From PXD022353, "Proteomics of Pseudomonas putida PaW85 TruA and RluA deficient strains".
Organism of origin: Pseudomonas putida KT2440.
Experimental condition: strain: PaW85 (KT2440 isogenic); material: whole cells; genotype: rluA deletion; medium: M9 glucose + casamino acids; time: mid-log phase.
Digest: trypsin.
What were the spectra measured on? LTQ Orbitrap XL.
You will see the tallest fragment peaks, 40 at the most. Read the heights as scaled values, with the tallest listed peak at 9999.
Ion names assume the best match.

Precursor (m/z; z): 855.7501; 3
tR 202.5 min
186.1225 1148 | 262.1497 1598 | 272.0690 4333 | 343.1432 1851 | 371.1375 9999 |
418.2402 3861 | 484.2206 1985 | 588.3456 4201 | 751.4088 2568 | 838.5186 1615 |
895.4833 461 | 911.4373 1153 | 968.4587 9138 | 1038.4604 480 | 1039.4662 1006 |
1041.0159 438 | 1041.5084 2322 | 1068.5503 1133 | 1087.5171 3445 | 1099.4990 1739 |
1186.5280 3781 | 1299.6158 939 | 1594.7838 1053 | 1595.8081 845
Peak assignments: 186.1225 [int. GK], 262.1497 [y_2], 272.0690 [b_2], 343.1432 [a_3], 371.1375 [b_3], 418.2402 [y_4], 484.2206 [b_4], 588.3456 [y_6], 751.4088 [y_7], 911.4373 [y_8], 968.4587 [y_9], 1041.5084 [y_20^2+], 1099.4990 [y_10], 1186.5280 [y_11], 1299.6158 [y_12]
Match: C[+57.0215]Q[-17.0265]VLGENGKPVTLSMGC[+57.0215]YGIGVSR
Match confidence: 0.75
Not ruled out: none of these (0.25)